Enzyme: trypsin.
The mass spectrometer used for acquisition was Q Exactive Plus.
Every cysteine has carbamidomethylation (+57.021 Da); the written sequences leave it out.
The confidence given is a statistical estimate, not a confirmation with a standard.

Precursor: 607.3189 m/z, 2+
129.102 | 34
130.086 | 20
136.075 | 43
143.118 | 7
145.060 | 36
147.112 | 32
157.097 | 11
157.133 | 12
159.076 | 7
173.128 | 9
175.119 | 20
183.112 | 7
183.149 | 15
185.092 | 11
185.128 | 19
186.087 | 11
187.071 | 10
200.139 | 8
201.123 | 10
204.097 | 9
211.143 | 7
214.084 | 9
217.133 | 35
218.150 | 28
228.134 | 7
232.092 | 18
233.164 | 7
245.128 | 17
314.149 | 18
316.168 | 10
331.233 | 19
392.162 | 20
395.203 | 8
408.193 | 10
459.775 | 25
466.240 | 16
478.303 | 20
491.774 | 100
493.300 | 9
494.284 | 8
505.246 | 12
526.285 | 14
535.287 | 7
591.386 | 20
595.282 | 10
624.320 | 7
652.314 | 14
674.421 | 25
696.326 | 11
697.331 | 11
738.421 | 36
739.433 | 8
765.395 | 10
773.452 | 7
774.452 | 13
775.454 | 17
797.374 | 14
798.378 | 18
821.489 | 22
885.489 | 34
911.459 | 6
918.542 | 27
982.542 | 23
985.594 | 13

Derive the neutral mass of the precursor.
1212.623 Da, the result of (m/z minus 1.00728) times 2.

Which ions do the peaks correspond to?
147.112: y1 | 218.150: y2 | 331.233: y3 | 478.303: y4 | 591.386: y5 | 738.421: y6 | 885.489: y7 | 982.542: y8 | 491.774: y8^2 | 535.287: y9^2 | 145.060: b2 | 232.092: b3 | 129.102: y1-18 | 130.086: y1-17 | 200.139: y2-18 | 201.123: y2-17 | 674.421: y6-64 | 821.489: y7-64 | 918.542: y8-64 | 459.775: y8-64^2 | 526.285: y9-18^2 | 214.084: b3-18 | 204.097: a3 | 392.162: internal-PFM[+15.9949] | 408.193: internal-FM[+15.9949]L | 505.246: internal-PFM[+15.9949]L | 652.314: internal-PFM[+15.9949]LF | 765.395: internal-PFM[+15.9949]LFL

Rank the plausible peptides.
SGSPFM[+15.9949]LFLAK, 99%
Probably mixed in: IAM[+15.9949]LAVAGYLTTEAGYR (3+), giving 175.119: y1 | 185.128: b2 | 395.203: y3 | 466.240: y4 | 595.282: y5 | 696.326: y6 | 797.374: y7